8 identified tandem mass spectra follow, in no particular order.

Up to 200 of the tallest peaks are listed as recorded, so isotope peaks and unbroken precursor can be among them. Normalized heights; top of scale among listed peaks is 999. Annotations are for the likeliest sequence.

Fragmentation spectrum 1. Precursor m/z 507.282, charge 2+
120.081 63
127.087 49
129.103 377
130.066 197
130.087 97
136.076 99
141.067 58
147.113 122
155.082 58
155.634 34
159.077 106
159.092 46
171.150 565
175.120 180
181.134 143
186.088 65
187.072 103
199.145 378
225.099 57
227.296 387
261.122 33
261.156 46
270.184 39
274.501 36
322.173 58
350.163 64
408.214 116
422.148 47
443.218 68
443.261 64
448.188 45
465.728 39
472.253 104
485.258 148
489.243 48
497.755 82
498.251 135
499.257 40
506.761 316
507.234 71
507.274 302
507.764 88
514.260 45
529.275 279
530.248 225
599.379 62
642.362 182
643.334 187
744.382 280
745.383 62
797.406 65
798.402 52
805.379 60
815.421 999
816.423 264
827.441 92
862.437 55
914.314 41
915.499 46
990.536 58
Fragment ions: y1 175.120, y3 443.218, y4 530.248, y5 643.334, y5++ 322.173, y6 744.382, y7 815.421, y7++ 408.214, b2 199.145, b3 270.184, y7-H2O 797.406, b2-H2O 181.134, a2 171.150, int(SH) 225.099, y6 13C 745.383, y7-H2O 13C 798.402, y7 13C 816.423
Putative peptide: VVATISHMR 99%
PTMs: none
Backbone bonds with an ion: 6 of 8
Precursor neutral mass: 1012.549 Da

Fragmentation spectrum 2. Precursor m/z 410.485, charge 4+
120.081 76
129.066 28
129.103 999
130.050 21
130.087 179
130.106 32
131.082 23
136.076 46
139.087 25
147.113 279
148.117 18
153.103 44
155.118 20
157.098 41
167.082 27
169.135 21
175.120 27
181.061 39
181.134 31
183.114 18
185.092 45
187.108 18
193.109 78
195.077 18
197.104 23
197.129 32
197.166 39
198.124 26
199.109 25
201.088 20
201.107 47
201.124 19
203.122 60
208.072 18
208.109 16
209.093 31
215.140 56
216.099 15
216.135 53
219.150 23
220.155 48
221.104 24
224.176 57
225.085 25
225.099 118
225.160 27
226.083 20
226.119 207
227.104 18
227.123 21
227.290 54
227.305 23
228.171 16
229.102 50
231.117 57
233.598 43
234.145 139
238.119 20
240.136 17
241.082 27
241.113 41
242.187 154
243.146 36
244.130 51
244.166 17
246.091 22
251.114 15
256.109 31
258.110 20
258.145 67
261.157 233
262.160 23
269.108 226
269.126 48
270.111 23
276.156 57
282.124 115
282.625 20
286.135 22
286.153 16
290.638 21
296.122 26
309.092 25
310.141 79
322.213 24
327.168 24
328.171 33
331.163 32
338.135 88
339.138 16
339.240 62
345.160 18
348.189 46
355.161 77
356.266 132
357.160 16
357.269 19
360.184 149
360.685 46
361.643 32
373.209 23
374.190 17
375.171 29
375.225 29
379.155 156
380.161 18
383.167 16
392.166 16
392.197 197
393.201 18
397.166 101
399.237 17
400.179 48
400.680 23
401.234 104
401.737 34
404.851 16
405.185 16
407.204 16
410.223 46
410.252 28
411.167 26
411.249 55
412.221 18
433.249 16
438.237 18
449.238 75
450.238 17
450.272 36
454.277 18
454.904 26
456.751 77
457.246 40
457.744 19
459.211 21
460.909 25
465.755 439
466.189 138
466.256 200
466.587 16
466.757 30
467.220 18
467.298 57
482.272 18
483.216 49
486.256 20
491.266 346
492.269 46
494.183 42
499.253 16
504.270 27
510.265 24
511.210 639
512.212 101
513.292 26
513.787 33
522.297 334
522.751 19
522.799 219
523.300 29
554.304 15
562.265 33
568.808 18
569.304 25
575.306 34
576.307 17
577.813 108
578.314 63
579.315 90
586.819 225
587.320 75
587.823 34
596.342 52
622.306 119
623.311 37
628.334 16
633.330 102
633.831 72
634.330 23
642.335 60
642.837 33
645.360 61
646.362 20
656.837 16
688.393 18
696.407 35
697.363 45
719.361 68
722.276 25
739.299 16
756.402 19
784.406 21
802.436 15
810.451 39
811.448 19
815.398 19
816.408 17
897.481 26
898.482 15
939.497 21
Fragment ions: y1 147.113, y2 234.145, y3 348.189, y4 449.238, y6 645.360, y7++ 401.234, y8++ 465.755, y9++ 522.297, y10++ 586.819, b2 242.187, b3 339.240, b4 467.298, b5 596.342, y1-H2O 129.103, y1-NH3 130.087, y2-H2O 216.135, y3-NH3 331.163, y6-NH3 628.334, y8-H2O++ 456.751, y8-NH3++ 457.246, y9-H2O++ 513.292, y9-NH3++ 513.787, y10-H2O++ 577.813, y11-NH3++ 642.335, b2-H2O 224.176, b2-NH3 225.160, b3-NH3 322.213, b4-NH3 450.272, b5-NH3 579.315, int(PQE) 355.161, int(IER) 399.237, int(PVTN) 412.221, int(RPVT) 454.277, int(ERPV) 482.272, int(PVTNS) 499.253, y1-H2O 13C 130.106, y1 13C 148.117, y7++ 13C 401.737, y4 13C 450.238, y8-NH3++ 13C 457.744, y8++ 13C 466.256, y8++ 13C2 466.757, y9++ 13C 522.799, y9++ 13C2 523.300, y10-H2O++ 13C 578.314, y10++ 13C 587.320, y10++ 13C2 587.823, y11-NH3++ 13C 642.837, y6 13C 646.362
Putative peptide: KLPQEIERPVTNSK 99%
PTMs: none
Backbone bonds with an ion: 11 of 13
Precursor neutral mass: 1637.911 Da

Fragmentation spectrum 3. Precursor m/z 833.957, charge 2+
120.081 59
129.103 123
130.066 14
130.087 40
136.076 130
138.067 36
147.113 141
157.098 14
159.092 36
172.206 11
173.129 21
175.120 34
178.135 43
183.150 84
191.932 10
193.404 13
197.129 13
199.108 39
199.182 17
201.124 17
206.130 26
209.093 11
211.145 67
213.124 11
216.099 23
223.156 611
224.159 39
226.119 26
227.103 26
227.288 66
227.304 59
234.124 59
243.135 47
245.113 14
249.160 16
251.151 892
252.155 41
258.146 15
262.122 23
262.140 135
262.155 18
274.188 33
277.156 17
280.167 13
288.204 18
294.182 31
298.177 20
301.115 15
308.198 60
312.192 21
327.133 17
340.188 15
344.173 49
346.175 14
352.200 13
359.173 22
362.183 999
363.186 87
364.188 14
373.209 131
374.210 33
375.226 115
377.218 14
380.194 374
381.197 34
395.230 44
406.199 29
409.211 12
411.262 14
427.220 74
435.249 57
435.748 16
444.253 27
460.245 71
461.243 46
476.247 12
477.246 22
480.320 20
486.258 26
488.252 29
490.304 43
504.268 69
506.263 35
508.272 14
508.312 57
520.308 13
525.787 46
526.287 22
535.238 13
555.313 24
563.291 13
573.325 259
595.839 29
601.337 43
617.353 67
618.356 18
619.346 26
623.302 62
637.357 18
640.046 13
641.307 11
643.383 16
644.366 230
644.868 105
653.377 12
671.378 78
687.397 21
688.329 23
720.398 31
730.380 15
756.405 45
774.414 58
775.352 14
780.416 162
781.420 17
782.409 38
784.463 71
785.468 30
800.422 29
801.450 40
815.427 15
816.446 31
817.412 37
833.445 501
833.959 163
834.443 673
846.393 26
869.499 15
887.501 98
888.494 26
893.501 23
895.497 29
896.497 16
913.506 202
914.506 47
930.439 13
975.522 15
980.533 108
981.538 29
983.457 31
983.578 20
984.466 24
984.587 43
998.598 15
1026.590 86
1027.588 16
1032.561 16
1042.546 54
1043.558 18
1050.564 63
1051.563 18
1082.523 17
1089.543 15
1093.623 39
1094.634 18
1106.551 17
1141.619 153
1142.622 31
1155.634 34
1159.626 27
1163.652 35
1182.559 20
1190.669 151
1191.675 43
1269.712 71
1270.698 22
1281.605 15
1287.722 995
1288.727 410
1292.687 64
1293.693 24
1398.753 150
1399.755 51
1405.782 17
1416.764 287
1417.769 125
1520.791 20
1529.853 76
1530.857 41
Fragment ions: y1 147.113, y2 262.140, y3 375.226, y4 504.268, y5 617.353, y6 780.416, y7 893.501, y8 980.533, y9 1093.623, y10 1190.669, y10++ 595.839, y11 1287.722, y11++ 644.366, y12 1416.764, y13 1529.853, b2 251.151, b3 380.194, b4 477.246, b7 774.414, b8 887.501, b8++ 444.253, b9 1050.564, b9++ 525.787, b10 1163.652, b11 1292.687, b12 1405.782, b13 1520.791, y1-H2O 129.103, y1-NH3 130.087, y2-NH3 245.113, y4-H2O 486.258, y11-H2O 1269.712, y11-NH3 1270.698, y12-H2O 1398.753, b3-H2O 362.183, b7-H2O 756.405, b8-H2O 869.499, b8-H2O++ 435.249, b9-H2O 1032.561, b10-H2O++ 573.325, a2 223.156, a3 352.200, p++ 833.959, int(LS-CO) 173.129, int(PL-CO) 183.150, int(EP-CO) 199.108, int(LS) 201.124, int(EP-H2O) 209.093, int(PL) 211.145, int(EP) 227.103, int(LE) 243.135, int(IY-CO) 249.160, int(IY) 277.156, int(PLS-H2O) 280.167, int(PLS) 298.177, int(PPL) 308.198, int(LEP) 340.188, int(SIY-H2O) 346.175, int(SIY) 364.188, int(PPLS) 395.230, int(YLE) 406.199, int(PLSI) 411.262, int(PPLSI) 508.312, int(PPLSIY) 671.378, Y immonium 136.076, a2 13C 224.159, b2 13C 252.155, b3-H2O 13C 363.186, b3 13C 381.197, b8-H2O++ 13C 435.748, b9++ 13C 526.287, y5 13C 618.356, y11++ 13C 644.868, y6 13C 781.420, y8 13C 981.538, b9 13C 1051.563, y9 13C 1094.634, y10 13C 1191.675, y11 13C 1288.727, b11 13C 1293.693, y12-H2O 13C 1399.755, y12 13C 1417.769, y13 13C 1530.857
Putative peptide: HLEPPLSIYLELDK 99%
PTMs: none
Backbone bonds with an ion: 13 of 13
Precursor neutral mass: 1665.899 Da

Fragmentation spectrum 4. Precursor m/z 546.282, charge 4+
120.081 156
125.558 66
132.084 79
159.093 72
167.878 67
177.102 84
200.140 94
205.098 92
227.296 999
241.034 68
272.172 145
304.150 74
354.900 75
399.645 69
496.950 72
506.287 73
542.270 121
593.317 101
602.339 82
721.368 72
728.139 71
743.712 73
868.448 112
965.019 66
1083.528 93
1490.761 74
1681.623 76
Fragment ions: y2 272.172, y4 506.287, y5 593.317, y6 721.368, y7 868.448, y9 1083.528, y9++ 542.270, a2 200.140, F immonium 120.081
Putative peptide: NLDQVVSMVLSQFQSPHPR 90%
PTMs: none
Backbone bonds with an ion: 6 of 18
Precursor neutral mass: 2181.099 Da

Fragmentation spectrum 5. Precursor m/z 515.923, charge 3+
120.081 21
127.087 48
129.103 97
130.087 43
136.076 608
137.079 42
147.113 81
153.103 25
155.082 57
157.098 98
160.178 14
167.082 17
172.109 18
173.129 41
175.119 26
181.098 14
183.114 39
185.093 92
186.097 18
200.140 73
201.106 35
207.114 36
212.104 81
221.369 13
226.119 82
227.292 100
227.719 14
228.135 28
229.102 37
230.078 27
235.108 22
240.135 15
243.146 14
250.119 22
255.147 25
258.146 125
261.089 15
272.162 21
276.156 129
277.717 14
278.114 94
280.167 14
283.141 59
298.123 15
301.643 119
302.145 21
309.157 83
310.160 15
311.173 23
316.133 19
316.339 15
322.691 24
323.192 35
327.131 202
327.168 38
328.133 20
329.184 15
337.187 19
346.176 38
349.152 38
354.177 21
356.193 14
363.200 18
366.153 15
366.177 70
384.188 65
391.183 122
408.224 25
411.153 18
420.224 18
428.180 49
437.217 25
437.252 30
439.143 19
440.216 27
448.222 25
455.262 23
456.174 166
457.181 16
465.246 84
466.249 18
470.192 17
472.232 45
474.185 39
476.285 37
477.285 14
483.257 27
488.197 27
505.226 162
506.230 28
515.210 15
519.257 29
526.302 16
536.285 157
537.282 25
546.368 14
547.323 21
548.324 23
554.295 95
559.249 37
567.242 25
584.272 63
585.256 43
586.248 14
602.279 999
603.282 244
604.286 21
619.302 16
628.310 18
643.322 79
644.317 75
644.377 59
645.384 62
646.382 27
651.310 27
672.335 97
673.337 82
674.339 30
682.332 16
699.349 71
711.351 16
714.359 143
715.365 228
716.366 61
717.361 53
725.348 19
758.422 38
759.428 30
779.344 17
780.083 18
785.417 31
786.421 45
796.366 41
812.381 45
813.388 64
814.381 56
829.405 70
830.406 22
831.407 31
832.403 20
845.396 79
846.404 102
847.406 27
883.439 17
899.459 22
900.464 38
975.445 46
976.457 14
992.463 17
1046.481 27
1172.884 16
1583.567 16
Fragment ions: y1 147.113, y2 276.156, y3 391.183, y4 505.226, y5 602.279, y5++ 301.643, y6 715.365, y7 829.405, y8 992.463, b2 155.082, b3 283.141, b4 384.188, b5 483.257, b6 554.295, b7 717.361, b8 831.407, y1-H2O 129.103, y1-NH3 130.087, y2-H2O 258.146, y4-NH3 488.197, y5-H2O 584.272, y5-NH3 585.256, y7-NH3 812.381, y8-NH3 975.445, y9-NH3 1046.481, b4-H2O 366.177, b5-H2O 465.246, b6-H2O 536.285, b7-H2O 699.349, b8-H2O 813.388, b8-NH3 814.381, a2 127.087, a3 255.147, a4 356.193, a5 455.262, a6 526.302, int(NL-CO) 200.140, int(AY-CO) 207.114, int(PN) 212.104, int(PQ) 226.119, int(NL) 228.135, int(ND) 230.078, int(AY) 235.108, int(YN-CO) 250.119, int(TVA) 272.162, int(YN) 278.114, int(PQT-H2O) 309.157, int(QTV-H2O) 311.173, int(PND) 327.131, int(PQT) 327.168, int(QTV) 329.184, int(AYN) 349.152, int(LPND) 440.216, int(VAYN) 448.222, int(PNDE) 456.174, Y immonium 136.076, Y immonium 13C 137.079, y5++ 13C 302.145, int(PQT-H2O) 13C 310.160, int(PND) 13C 328.133, int(PNDE) 13C 457.181, b5-H2O 13C 466.249, y4 13C 506.230, y5 13C 603.282, y5 13C2 604.286, y6 13C 716.366, y7 13C 830.406, b8 13C 832.403, y8-NH3 13C 976.457
Putative peptide: GPQTVAYNLPNDEK 99%
PTMs: none
Backbone bonds with an ion: 12 of 13
Precursor neutral mass: 1544.747 Da

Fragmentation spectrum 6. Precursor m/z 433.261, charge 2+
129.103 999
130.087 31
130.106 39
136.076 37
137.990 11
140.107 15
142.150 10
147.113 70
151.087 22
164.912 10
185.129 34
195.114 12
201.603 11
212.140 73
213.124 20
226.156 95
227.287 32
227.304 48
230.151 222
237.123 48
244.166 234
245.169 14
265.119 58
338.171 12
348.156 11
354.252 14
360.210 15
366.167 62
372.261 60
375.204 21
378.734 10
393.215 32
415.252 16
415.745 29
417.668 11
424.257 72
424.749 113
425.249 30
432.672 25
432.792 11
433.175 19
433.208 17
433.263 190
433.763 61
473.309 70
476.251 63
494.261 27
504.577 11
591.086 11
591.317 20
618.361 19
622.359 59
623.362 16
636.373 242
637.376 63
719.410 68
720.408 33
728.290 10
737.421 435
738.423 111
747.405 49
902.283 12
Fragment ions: y1 147.113, y2 244.166, y3 372.261, y4 473.309, y5 636.373, y6 737.421, b2 230.151, b3 393.215, b4 494.261, b5 622.359, b6 719.410, b6++ 360.210, y1-H2O 129.103, y1-NH3 130.087, y2-H2O 226.156, y3-H2O 354.252, y5-H2O 618.361, b2-H2O 212.140, b2-NH3 213.124, b3-H2O 375.204, b4-H2O 476.251, p-H2O++ 424.257, p-NH3++ 424.749, p++ 433.263, int(TY-CO) 237.123, int(TY) 265.119, int(TYT-H2O) 348.156, int(TYT) 366.167, Y immonium 136.076, y1-H2O 13C 130.106, y2 13C 245.169, p-NH3++ 13C 425.249, p++ 13C 433.763, b5 13C 623.362, y5 13C 637.376, b6 13C 720.408, y6 13C 738.423
Putative peptide: KTYTKPK 99%
PTMs: none
Backbone bonds with an ion: 6 of 6
Precursor neutral mass: 864.507 Da

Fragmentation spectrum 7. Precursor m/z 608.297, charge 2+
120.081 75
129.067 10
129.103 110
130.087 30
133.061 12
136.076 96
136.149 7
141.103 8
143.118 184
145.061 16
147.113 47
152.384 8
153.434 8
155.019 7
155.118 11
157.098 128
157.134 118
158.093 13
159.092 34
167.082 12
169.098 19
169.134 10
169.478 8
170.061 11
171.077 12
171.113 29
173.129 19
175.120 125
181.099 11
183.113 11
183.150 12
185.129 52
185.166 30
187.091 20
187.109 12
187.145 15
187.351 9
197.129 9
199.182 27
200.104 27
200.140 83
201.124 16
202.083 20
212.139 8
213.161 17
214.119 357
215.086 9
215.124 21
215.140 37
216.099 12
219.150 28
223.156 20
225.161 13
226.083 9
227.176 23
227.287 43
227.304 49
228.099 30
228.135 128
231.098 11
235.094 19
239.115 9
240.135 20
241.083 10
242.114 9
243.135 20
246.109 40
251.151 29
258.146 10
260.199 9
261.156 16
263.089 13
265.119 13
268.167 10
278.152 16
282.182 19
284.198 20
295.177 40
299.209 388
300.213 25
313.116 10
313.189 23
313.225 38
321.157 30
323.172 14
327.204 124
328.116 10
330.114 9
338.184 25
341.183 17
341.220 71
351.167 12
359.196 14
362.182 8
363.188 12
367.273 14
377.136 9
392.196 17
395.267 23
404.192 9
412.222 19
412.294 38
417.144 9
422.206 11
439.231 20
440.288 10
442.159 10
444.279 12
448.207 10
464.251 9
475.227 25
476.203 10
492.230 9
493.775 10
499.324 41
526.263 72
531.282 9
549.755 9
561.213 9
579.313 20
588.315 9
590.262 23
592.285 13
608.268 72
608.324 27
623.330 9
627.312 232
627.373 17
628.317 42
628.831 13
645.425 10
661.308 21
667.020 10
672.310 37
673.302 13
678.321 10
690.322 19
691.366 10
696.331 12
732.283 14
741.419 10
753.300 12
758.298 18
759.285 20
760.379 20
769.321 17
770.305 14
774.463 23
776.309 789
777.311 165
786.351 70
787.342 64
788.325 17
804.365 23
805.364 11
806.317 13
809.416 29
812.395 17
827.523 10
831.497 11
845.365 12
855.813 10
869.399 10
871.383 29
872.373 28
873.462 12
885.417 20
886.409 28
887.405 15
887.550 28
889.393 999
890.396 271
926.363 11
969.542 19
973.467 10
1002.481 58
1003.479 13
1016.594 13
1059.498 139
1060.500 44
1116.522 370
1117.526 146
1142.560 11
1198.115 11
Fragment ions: y1 175.120, y2 338.184, y3 439.231, y4 526.263, y5 627.312, y6 776.309, y7 889.393, y8 1002.481, y9 1059.498, y10 1116.522, b2 157.098, b3 214.119, b4 327.204, b5 440.288, y1-NH3 158.093, y2-NH3 321.157, y3-NH3 422.206, y6-H2O 758.298, y6-NH3 759.285, y7-H2O 871.383, y7-NH3 872.373, y10-H2O++ 549.755, a2 129.103, a4 299.209, a5 412.294, int(GI-CO) 143.118, int(GI) 171.113, int(IL-CO) 199.182, int(IL) 227.176, int(GGI) 228.135, int(LC(mmts)-CO) 235.094, int(LC(mmts)) 263.089, int(TY) 265.119, int(GIL) 284.198, int(GGIL) 341.220, Y immonium 136.076, b3 13C 215.124, a4 13C 300.213, y5 13C 628.317, y6 13C 777.311, y7 13C 890.396, y8 13C 1003.479, y9 13C 1060.500, y10 13C 1117.526
Putative peptide: VGGILC(mmts)TSTYR 99%
PTMs: methylthio (MMTS) blocking on C6
Backbone bonds with an ion: 10 of 10
Precursor neutral mass: 1214.579 Da

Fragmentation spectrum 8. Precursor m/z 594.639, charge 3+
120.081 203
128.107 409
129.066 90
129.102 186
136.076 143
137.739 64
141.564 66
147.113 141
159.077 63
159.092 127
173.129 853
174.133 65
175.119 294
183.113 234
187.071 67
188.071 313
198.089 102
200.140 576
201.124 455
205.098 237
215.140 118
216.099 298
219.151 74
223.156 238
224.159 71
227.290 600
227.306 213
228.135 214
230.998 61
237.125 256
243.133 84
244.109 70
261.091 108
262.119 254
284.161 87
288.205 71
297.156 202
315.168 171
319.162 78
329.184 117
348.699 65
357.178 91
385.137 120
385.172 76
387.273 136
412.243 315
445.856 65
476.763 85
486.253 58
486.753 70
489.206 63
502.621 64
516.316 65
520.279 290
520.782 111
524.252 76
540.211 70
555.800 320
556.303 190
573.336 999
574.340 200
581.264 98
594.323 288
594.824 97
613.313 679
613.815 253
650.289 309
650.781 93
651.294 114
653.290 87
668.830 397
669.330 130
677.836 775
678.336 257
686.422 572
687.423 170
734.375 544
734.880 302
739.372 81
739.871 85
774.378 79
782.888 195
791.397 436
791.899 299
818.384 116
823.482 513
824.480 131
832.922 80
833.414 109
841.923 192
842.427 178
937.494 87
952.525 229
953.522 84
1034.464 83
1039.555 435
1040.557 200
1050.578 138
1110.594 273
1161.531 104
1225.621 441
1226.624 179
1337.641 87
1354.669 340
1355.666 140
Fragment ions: y1 175.119, y2 288.205, y3 387.273, y4 516.316, y5 573.336, y6 686.422, y7 823.482, y7++ 412.243, y8 952.525, y8++ 476.763, y9 1039.555, y9++ 520.279, y10 1110.594, y10++ 555.800, y11 1225.621, y11++ 613.313, y12 1354.669, y12++ 677.836, y13++ 734.375, y14++ 791.397, y15++ 841.923, b2 201.124, b3 315.168, y12-NH3 1337.641, y12-H2O++ 668.830, y14-NH3++ 782.888, y15-H2O++ 832.922, y15-NH3++ 833.414, b2-H2O 183.113, b3-H2O 297.156, a2 173.129, int(AS) 159.077, int(DA) 187.071, int(TN-H2O) 198.089, int(NL-CO) 200.140, int(LE-CO) 215.140, int(TN) 216.099, int(NL) 228.135, int(LE) 243.133, int(TNL) 329.184, int(NLE) 357.178, a2 13C 174.133, y9++ 13C 520.782, y10++ 13C 556.303, y5 13C 574.340, y11++ 13C 613.815, y12-H2O++ 13C 669.330, y12++ 13C 678.336, y6 13C 687.423, y13++ 13C 734.880, y14++ 13C 791.899, y7 13C 824.480, y15++ 13C 842.427, y8 13C 953.522, y9 13C 1040.557, y11 13C 1226.624, y12 13C 1355.666
Putative peptide: VTNLEDASEHIGEVLR 99%
PTMs: none
Backbone bonds with an ion: 15 of 15
Precursor neutral mass: 1780.895 Da

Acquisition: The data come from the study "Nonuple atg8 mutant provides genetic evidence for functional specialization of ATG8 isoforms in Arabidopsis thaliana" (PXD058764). This sample is of Arabidopsis thaliana origin. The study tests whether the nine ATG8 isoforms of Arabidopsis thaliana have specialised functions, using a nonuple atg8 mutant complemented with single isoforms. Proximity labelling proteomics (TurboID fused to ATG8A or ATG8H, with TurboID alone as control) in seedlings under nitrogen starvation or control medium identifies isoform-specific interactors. Conditions of this sample: strain: Col-0; material: seedlings, 7-day-old; extract: streptavidin pull-down of biotinylated proteins, on-bead trypsin digest. Proteolytic enzyme: trypsin. The instrument in this experiment was Orbitrap Exploris 480; ions were fragmented by HCD.